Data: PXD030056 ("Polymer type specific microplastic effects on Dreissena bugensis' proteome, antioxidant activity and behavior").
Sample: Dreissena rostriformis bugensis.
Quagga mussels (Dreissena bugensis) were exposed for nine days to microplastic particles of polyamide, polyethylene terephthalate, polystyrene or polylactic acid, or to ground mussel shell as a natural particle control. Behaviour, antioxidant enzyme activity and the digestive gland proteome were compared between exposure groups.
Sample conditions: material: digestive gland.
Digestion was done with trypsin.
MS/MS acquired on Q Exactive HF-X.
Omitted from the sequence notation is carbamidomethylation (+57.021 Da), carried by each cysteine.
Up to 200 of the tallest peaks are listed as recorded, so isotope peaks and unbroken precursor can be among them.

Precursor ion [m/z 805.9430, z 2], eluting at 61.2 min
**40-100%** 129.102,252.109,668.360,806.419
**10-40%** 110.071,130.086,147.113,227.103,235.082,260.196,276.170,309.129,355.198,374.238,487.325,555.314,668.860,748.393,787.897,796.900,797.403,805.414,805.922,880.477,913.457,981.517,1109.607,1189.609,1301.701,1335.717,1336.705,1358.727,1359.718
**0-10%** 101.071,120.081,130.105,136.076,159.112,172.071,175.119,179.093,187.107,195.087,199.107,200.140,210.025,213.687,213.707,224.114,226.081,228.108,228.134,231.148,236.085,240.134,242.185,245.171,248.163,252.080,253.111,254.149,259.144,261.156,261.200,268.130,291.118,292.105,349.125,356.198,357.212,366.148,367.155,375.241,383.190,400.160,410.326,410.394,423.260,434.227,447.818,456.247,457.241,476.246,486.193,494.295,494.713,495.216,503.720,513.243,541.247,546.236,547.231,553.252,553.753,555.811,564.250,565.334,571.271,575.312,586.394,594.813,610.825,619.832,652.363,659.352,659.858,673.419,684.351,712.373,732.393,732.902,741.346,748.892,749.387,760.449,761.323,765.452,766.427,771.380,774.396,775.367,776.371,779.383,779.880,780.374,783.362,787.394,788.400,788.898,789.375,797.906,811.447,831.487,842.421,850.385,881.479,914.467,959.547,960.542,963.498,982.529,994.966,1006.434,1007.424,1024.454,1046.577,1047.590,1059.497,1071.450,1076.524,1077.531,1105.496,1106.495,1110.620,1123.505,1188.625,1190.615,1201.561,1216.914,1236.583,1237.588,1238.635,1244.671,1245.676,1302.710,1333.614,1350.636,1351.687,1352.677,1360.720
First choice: FKPEKTDLSAAYIK 99%
Modifications: none
Molecular formula: C75H119N17O22
Calculated mass: 1609.8716 Da
Matched intensity: 35%
Observed mass: 1609.871 Da
Assigned peaks:
120.081,immonium F
129.102,y1-18
130.086,y1-17
130.105,y1-18 13C
136.076,immonium Y
147.113,y1
242.185,y2-18
259.144,b2-17
260.196,y2
261.200,y2 13C
276.170,b2
355.198,internal-KPE
356.198,internal-KPE 13C
423.260,y3
456.247,internal-PEKT
494.295,y4
555.314,y10^2+
555.811,y10^2+ 13C
565.334,y5
571.271,internal-PEKTD
594.813,b11^2+
610.825,y11-18^2+
619.832,y11^2+
652.363,y6
659.352,y12-18^2+
659.858,y12-18^2+ 13C
668.360,y12^2+
668.860,y12^2+ 13C
684.351,internal-PEKTDL
765.452,y7
880.477,y8
881.479,y8 13C
981.517,y9
982.529,y9 13C
1109.607,y10
1110.620,y10 13C
1188.625,b11
1335.717,y12
1351.687,b12